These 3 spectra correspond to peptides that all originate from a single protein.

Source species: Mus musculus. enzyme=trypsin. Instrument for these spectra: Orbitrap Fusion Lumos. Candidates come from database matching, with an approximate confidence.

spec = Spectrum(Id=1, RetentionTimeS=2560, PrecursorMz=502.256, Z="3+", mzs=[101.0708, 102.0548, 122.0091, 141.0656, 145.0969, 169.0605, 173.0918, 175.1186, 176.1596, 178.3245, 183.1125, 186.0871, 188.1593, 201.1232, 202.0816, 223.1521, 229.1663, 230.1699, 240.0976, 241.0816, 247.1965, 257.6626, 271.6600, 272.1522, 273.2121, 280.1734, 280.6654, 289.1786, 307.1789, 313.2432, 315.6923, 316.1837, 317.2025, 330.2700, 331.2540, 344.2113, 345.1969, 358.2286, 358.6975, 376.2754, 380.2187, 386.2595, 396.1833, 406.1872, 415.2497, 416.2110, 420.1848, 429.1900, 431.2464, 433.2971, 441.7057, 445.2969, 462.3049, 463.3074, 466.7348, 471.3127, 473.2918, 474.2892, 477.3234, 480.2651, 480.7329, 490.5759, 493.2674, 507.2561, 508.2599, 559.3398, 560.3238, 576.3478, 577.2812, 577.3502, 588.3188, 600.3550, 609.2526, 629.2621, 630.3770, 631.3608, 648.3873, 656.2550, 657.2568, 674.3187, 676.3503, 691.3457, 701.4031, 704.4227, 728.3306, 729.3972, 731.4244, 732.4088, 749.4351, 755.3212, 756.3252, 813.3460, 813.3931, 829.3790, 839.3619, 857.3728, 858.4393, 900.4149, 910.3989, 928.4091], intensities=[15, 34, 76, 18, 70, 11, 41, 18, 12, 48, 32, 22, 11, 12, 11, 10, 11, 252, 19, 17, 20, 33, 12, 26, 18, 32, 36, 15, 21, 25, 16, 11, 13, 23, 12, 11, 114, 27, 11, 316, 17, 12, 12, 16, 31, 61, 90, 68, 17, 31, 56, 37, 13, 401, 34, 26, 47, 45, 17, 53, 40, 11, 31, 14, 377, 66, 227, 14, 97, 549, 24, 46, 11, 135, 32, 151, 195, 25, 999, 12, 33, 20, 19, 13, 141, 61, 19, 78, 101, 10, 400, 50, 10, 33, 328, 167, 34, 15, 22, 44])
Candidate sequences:
1. (+229.16)-DYC(+45.99)VTANSK(+229.16) (0.99)
Peak annotations:
m/z 145.0969: int(TA-CO)
m/z 173.0918: int(TA)
m/z 183.1125: int(VT-H2O)
m/z 186.0871: int(AN)
m/z 201.1232: int(VT)
m/z 202.0816: int(NS)
m/z 223.1521: y2-H2O++
m/z 230.1699: whole tag
m/z 280.1734: y3-H2O++
m/z 280.6654: y3-NH3++
m/z 289.1786: y3++
m/z 315.6923: y4-H2O++
m/z 316.1837: y4-NH3++
m/z 317.2025: a1+
m/z 345.1969: b1+
m/z 376.2754: y1+
m/z 445.2969: y2-H2O+
m/z 463.3074: y2+
m/z 480.2651: a2+
m/z 508.2599: b2+
m/z 559.3398: y3-H2O+
m/z 560.3238: y3-NH3+
m/z 577.3502: y3+
m/z 629.2621: a3+
m/z 630.3770: y4-H2O+
m/z 631.3608: y4-NH3+
m/z 648.3873: y4+
m/z 657.2568: b3+
m/z 728.3306: a4+
m/z 731.4244: y5-H2O+
m/z 732.4088: y5-NH3+
m/z 749.4351: y5+
m/z 756.3252: b4+
m/z 829.3790: a5+
m/z 839.3619: b5-H2O+
m/z 857.3728: b5+
m/z 900.4149: a6+
m/z 910.3989: b6-H2O+
m/z 928.4091: b6+

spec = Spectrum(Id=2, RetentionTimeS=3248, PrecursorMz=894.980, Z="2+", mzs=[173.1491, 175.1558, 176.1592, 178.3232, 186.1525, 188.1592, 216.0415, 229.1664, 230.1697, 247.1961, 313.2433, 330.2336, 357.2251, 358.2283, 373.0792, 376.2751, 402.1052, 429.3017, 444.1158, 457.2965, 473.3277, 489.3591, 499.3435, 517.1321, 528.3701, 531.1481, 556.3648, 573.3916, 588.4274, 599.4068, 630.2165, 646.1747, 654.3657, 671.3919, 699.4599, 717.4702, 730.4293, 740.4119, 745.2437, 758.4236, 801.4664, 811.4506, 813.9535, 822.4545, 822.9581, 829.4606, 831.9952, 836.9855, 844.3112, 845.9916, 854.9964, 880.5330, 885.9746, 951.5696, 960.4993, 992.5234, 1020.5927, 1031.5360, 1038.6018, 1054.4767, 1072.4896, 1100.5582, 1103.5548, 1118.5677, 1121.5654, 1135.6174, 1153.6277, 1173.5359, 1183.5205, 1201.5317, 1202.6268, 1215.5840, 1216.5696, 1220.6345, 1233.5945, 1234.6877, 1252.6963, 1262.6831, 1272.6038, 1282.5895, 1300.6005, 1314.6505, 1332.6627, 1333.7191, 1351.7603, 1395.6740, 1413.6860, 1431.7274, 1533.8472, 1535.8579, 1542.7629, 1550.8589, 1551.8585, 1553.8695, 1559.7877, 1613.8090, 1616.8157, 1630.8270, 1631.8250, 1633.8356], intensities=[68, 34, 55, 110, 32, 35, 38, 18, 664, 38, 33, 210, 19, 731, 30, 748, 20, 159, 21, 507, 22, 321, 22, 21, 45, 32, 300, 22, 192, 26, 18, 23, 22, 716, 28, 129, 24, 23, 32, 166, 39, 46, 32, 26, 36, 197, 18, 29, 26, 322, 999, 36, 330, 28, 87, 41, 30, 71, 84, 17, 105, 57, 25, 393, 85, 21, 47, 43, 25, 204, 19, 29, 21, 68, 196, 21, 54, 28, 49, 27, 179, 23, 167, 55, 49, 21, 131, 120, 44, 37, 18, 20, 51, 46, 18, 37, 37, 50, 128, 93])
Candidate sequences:
1. (+229.16)-QVVDSAY(+79.97)EVIK(+229.16) (0.99)
Peak annotations:
m/z 216.0415: immonium Y(ph)
m/z 230.1697: whole tag
m/z 330.2336: a1+
m/z 358.2283: b1+
m/z 373.0792: int(Y(+79.97)E)
m/z 376.2751: y1+
m/z 402.1052: int(SAY(+79.97))
m/z 429.3017: a2+
m/z 444.1158: int(AY(+79.97)E)
m/z 457.2965: b2+
m/z 489.3591: y2+
m/z 517.1321: int(DSAY(+79.97))
m/z 528.3701: a3+
m/z 531.1481: int(SAY(+79.97)E)
m/z 556.3648: b3+
m/z 588.4274: y3+
m/z 654.3657: b4-NH3+
m/z 671.3919: b4+
m/z 699.4599: y4-H2O+
m/z 717.4702: y4+
m/z 730.4293: a5+
m/z 740.4119: b5-H2O+
m/z 758.4236: b5+
m/z 801.4664: a6+
m/z 811.4506: b6-H2O+
m/z 829.4606: b6+
m/z 845.9916: precursor-H3PO4++
m/z 885.9746: precursor-H2O++
m/z 960.4993: y5+
m/z 1031.5360: y6+
m/z 1054.4767: b7-H2O+
m/z 1072.4896: b7+
m/z 1100.5582: y7-H2O+
m/z 1118.5677: y7+
m/z 1173.5359: a8+
m/z 1183.5205: b8-H2O+
m/z 1201.5317: b8+
m/z 1215.5840: y8-H2O+
m/z 1216.5696: y8-NH3+
m/z 1233.5945: y8+
m/z 1272.6038: a9+
m/z 1282.5895: b9-H2O+
m/z 1300.6005: b9+
m/z 1314.6505: y9-H2O+
m/z 1332.6627: y9+
m/z 1395.6740: b10-H2O+
m/z 1413.6860: b10+
m/z 1431.7274: y10+

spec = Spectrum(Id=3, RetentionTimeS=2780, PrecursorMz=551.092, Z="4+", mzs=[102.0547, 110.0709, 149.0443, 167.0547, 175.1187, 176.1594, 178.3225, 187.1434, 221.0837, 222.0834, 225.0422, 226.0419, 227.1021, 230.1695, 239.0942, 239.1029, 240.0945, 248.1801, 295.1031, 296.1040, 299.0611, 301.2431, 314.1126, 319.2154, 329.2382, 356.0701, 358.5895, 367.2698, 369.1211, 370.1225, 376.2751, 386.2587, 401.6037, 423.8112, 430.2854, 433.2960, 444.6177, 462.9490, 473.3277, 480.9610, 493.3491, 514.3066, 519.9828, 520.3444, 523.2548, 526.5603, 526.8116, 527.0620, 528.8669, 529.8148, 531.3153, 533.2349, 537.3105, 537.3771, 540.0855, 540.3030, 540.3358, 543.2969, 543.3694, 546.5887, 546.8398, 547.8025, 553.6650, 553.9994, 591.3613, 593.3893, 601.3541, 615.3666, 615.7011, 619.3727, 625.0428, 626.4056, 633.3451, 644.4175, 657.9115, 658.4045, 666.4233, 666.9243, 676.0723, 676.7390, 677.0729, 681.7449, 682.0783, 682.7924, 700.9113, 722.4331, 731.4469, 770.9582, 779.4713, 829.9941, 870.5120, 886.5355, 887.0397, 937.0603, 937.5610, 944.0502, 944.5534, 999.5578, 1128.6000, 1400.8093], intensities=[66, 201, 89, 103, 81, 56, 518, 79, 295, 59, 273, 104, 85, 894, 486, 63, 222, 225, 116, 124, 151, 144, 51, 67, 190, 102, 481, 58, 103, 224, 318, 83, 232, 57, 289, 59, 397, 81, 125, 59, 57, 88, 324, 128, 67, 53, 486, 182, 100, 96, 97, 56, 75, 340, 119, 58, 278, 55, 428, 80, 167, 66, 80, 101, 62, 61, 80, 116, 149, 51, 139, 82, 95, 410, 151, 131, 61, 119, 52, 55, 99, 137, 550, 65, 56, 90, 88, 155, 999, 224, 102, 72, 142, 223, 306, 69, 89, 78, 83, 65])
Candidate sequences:
1. (+229.16)-VTLTPEEEARLK(+229.16)K(+229.16) (0.99)
Peak annotations:
m/z 102.0547: immonium E
m/z 227.1021: int(PE)
m/z 230.1695: whole tag
m/z 301.2431: a1+
m/z 329.2382: b1+
m/z 358.5895: y5+++
m/z 367.2698: y2++
m/z 376.2751: y1+
m/z 401.6037: y6+++
m/z 423.8112: y3++
m/z 430.2854: b2+
m/z 444.6177: y7+++
m/z 493.3491: y4-NH3++
m/z 519.9828: y9+++
m/z 528.8669: y5-NH3++
m/z 537.3771: y5++
m/z 543.3694: b3+
m/z 546.5887: precursor-H2O++++
m/z 546.8398: precursor-NH3++++
m/z 553.6650: y10+++
m/z 553.9994: y10+++ M+1
m/z 591.3613: y11+++
m/z 593.3893: y6-NH3++
m/z 625.0428: y12+++
m/z 626.4056: b4-H2O+
m/z 644.4175: b4+
m/z 657.9115: y7-NH3++
m/z 666.4233: y7++
m/z 722.4331: y8-NH3++
m/z 770.9582: y9-NH3++
m/z 779.4713: y9++
m/z 829.9941: y10++
m/z 870.5120: b6+
m/z 886.5355: y11++
m/z 887.0397: y11++ M+1
m/z 937.0603: y12++
m/z 937.5610: y12++ M+1
m/z 999.5578: b7+
m/z 1128.6000: b8+

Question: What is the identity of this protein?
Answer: L-lactate dehydrogenase A chain (Ldha, P06151).

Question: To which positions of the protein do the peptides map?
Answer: DYCVTANSK (82-90), QVVDSAYEVIK (233-243), VTLTPEEEARLKK (306-318).

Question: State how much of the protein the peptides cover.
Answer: Residue count: 33 covered of 332 total (10%).